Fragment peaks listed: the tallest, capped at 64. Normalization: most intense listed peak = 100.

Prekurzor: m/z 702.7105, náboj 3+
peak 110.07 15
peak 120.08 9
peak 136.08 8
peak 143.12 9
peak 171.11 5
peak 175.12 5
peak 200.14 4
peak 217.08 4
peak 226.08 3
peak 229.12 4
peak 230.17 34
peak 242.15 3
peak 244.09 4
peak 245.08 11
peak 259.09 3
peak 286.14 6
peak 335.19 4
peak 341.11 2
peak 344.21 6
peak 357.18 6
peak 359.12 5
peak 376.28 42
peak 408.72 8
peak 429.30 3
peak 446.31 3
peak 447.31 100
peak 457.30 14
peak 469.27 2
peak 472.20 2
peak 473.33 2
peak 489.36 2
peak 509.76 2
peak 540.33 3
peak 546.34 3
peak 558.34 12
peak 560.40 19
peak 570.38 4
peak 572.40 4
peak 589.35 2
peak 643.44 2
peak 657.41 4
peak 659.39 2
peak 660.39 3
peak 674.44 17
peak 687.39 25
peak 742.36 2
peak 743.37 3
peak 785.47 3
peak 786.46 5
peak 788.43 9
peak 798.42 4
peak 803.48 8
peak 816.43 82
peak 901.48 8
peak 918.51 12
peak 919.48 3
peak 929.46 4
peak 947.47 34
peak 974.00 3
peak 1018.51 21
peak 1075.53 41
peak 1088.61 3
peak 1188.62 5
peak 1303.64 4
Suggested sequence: (+229.16)-NLTEEMAGLDENIAK(+229.16) (almost certain)
Mods: a TMT 6/10/11-plex tag on the N-terminus and a TMT 6/10/11-plex tag on K15 | Precursor mass error: +0.8 ppm | Observed mass: 2105.110 Da | Order not shown by the fragments: none
Ion assignments:
447.31: y2
816.43: b5
376.28: y1
1075.53: b8
230.17: intact tag
947.47: b6
687.39: b4
1018.51: b7
560.40: y3
674.44: y4
457.30: b2
558.34: b3
918.51: y6
245.08: DE internal
143.12: GL-CO internal
788.43: a5
901.48: y6-NH3
803.48: y5
344.21: b1
357.18: ENI internal
286.14: GLD internal
359.12: DEN internal
786.46: y5-NH3
171.11: GL internal
1188.62: b9
1303.64: b10
929.46: b6-H2O
229.12: LD internal
798.42: b5-H2O
217.08: DE-CO internal
244.09: EN internal
657.41: y4-NH3
919.48: a6
429.30: a2
259.09: EE internal
242.15: AGL internal
540.33: b3-H2O
226.08: EN-H2O internal
785.47: y5-H2O
1088.61: y8
472.20: LDEN internal
659.39: a4
341.11: DEN-H2O internal

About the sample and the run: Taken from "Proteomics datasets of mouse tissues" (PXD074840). The sample derives from Mus musculus. Recorded for this sample: strain: C57BL/6N; sex: male and female mixed in TMT set. Enzyme: trypsin. Run on Orbitrap Exploris 240, fragmented with HCD.